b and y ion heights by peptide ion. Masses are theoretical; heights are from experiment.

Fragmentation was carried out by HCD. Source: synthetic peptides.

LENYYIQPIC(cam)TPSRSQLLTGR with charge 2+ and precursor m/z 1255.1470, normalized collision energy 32
[175.12,311] y1;[232.14,115] y2;[243.13,103] b2;[333.19,149] y3;[357.18,384] b3;[446.27,107] y4;[520.24,300] b4;[557.82,32] y10 2+;
[559.36,100] y5;[608.34,31] y11 2+;[683.30,391] b5;[687.41,66] y6;[688.36,32] y12 2+;[774.45,171] y7;[793.43,332] y14 2+;[796.39,203] b6;
[857.46,168] y15 2+;[914.00,131] y16 2+;[924.45,136] b7;[930.55,26] y8;[995.53,113] y17 2+;[1032.51,27] b17 2+;[1077.06,86] y18 2+;[1089.06,28] b18 2+;
[1114.63,78] y10;[1134.08,883] y19 2+;[1134.58,999] b9;[1215.68,62] y11;[1375.71,27] y12;[1585.85,88] y14;[1713.91,30] y15;[1735.85,34] b14;
[1826.99,27] y16

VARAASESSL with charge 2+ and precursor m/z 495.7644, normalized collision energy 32
[132.10,583] y1;[171.11,30] b2;[219.13,673] y2;[235.15,7] b5 2+;[278.66,18] b6 2+;[306.17,65] y3;[327.21,62] b3;[343.19,62] b7 2+;
[386.70,37] b8 2+;[398.25,32] b4;[430.22,7] b9 2+;[469.29,209] b5;[556.32,243] b6;[685.36,999] b7;[772.39,744] b8;[820.42,50] y8;
[859.43,600] b9;[891.45,37] y9

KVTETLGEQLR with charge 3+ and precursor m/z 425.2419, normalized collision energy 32
[175.12,165] y1;[208.63,5] y3 2+;[228.17,23] b2;[288.20,88] y2;[329.22,47] b3;[358.21,5] y6 2+;[416.26,280] y3;[458.26,75] b4;
[545.30,148] y4;[559.31,221] b5;[602.33,999] y5;[672.39,14] b6;[715.41,70] y6;[729.41,16] b7;[816.46,10] y7

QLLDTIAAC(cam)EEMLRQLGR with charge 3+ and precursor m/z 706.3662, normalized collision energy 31
[175.12,54] y1;[232.14,21] y2;[242.15,217] b2;[345.22,11] y3;[355.23,80] b3;[437.26,38] y7 2+;[470.26,9] b4;[473.28,28] y4;
[501.78,38] y8 2+;[566.30,26] y9 2+;[571.31,9] b5;[646.32,98] y10 2+;[681.83,362] y11 2+;[717.35,999] y12 2+;[773.90,480] y13 2+;[824.42,603] y14 2+;
[881.93,735] y15 2+;[938.47,821] y16 2+;[995.02,71] y17 2+

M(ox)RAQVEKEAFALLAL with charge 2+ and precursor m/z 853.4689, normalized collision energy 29
[132.10,72] y1;[203.14,106] y2;[304.14,91] b2;[503.24,170] b4;[530.27,224] b9 2+;[602.31,350] b5;[603.80,97] b10 2+;[639.32,332] b11 2+;
[695.86,999] b12 2+;[731.35,684] b6;[752.40,560] b13 2+;[787.92,397] b14 2+;[859.45,224] b7;[988.49,233] b8;[1059.53,189] b9;[1206.59,87] b10;
[1277.63,113] b11

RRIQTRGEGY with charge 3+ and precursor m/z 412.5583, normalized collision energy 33
[157.11,177] b2 2+;[182.08,999] y1;[213.65,15] b3 2+;[239.10,428] y2;[277.68,36] b4 2+;[313.21,31] b2;[328.20,43] b5 2+;[406.25,33] b6 2+;
[434.76,51] b7 2+;[499.29,92] b8 2+;[527.80,55] b9 2+;[540.28,50] y9 2+;[581.27,52] y5;[655.40,30] b5;[682.32,130] y6;[810.37,70] y7;
[923.46,91] y8

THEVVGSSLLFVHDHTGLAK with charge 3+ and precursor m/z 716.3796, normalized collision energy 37
[147.11,219] y1;[218.15,153] y2;[239.11,999] b2;[331.23,21] y3;[368.16,649] b3;[388.26,106] y4;[439.73,68] y8 2+;[467.22,236] b4;
[489.30,109] y5;[562.80,34] y10 2+;[566.29,117] b5;[623.31,66] b6;[626.36,260] y6;[710.35,52] b7;[741.39,139] y7;[797.38,51] b8;
[878.45,242] y8;[910.46,69] b9;[977.52,154] y9;[1023.54,65] y19 2+;[1023.55,65] b10;[1124.58,191] y10;[1170.62,24] b11;[1237.67,64] y11;
[1581.84,45] y15

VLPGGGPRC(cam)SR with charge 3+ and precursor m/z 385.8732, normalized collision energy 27
[175.12,11] y1;[213.16,48] b2;[262.15,2] y2;[338.17,3] y5 2+;[366.68,4] y6 2+;[395.19,26] y7 2+;[422.18,5] y3;[423.70,197] y8 2+;
[472.23,999] y9 2+;[528.77,24] y10 2+

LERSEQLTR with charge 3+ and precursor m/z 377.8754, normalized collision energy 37
[138.59,3] y2 2+;[175.12,999] y1;[195.13,7] y3 2+;[200.12,16] b3 2+;[243.13,57] b2;[243.64,7] b4 2+;[276.17,731] y2;[308.16,38] b5 2+;
[389.25,635] y3;[399.24,147] b3;[428.73,24] b7 2+;[445.25,337] y7 2+;[479.25,29] b8 2+;[486.27,82] b4;[509.77,615] y8 2+;[517.31,292] y4;
[615.31,282] b5;[646.35,93] y5;[733.38,312] y6;[743.37,158] b6

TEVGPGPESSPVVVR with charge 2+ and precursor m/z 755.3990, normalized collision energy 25
[175.12,63] y1;[231.10,232] b2;[274.19,46] y2;[330.17,63] b3;[373.26,17] y3;[387.19,99] b4;[484.24,16] b5;[485.27,83] y9 2+;
[513.78,32] y10 2+;[541.26,58] b6;[562.31,999] y11 2+;[569.38,70] y5;[590.82,918] y12 2+;[640.35,683] y13 2+;[656.41,60] y6;[704.88,20] y14 2+;
[743.44,76] y7;[767.36,23] b8;[854.39,15] b9;[941.42,23] b10;[969.54,194] y9;[1026.56,90] y10;[1123.61,214] y11;[1180.63,195] y12;
[1279.70,42] y13

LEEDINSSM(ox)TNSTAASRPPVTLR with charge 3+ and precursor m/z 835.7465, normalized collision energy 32
[175.12,148] y1;[243.13,519] b2;[372.18,169] b3;[487.20,300] b4;[682.42,287] y6;[685.38,181] y13 2+;[735.90,235] y14 2+;[809.42,215] y15 2+;
[852.94,394] y16 2+;[896.45,639] y17 2+;[953.48,999] y18 2+;[1010.02,154] y19 2+;[1067.53,254] y20 2+;[1132.05,220] y21 2+

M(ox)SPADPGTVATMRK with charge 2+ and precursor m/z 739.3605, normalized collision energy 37
[147.11,60] y1;[235.07,138] b2;[480.77,117] y9 2+;[606.34,128] y5;[705.41,64] y6;[863.48,73] y8;[960.53,999] y9;[1075.56,109] y10;
[1243.65,135] y12